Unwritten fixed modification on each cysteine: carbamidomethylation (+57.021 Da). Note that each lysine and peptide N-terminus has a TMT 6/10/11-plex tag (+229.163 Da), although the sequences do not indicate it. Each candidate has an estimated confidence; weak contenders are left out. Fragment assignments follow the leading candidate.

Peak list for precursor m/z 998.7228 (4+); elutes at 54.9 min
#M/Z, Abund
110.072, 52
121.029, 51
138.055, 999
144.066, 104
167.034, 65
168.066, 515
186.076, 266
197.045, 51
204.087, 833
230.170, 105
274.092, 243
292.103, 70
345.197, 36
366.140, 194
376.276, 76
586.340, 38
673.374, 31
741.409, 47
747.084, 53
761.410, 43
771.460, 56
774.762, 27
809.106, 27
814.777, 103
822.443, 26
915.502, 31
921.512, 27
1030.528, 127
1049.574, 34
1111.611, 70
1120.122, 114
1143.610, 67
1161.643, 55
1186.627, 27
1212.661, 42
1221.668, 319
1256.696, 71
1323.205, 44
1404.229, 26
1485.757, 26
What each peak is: y1+ +K at 376.276, b1+ +D at 345.197, b3+ +LQ at 586.340, b4+ +S at 673.374, b6+ +LE at 915.502, b7+ +D at 1030.528, b8+ +I at 1143.610, b9+ +L at 1256.696, b11++ +HQ at 761.410, ox HexNAc fragment at 138.055, ox HexNAc fragment at 144.066, ox HexNAc-2H2O at 168.066, ox HexNAc-H2O at 186.076, ox HexNAc at 204.087, ox NeuAc-H2O at 274.092, ox NeuAc at 292.103, ox HexHexNAc at 366.140, Y0+++ at 747.084, Y1+++ at 814.777, Y0++ at 1120.122, Y1++ at 1221.668, Y2++ at 1323.205, Y3++ at 1404.229, imm H at 110.072, intact tag at 230.170
Call: DLQSLEDILHQVEN(HexNAc4Hex4NeuAc1)K via the M+1 peak
Estimated confidence: 90%
PTMs: an N-glycan of composition HexNAc4Hex4NeuAc1 on N14
Explained intensity: 88%
Cleavages seen: 9 of 14
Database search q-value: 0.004
Species: Homo sapiens
Neutral mass: 3990.862 Da (M+1 peak)
Residues whose order the peaks leave open: L2-Q3, L5-E6, H10-Q11, V12-N14

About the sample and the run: Sample origin: Homo sapiens. Conditions of this sample: run type: fraction series; material: synovial tissue; mixed groups: rheumatoid arthritis pools and osteoarthritis pools; extract: high pH reversed-phase peptide fraction. The peptides come from proteins digested with trypsin. Data were collected with HCD fragmentation on Q Exactive.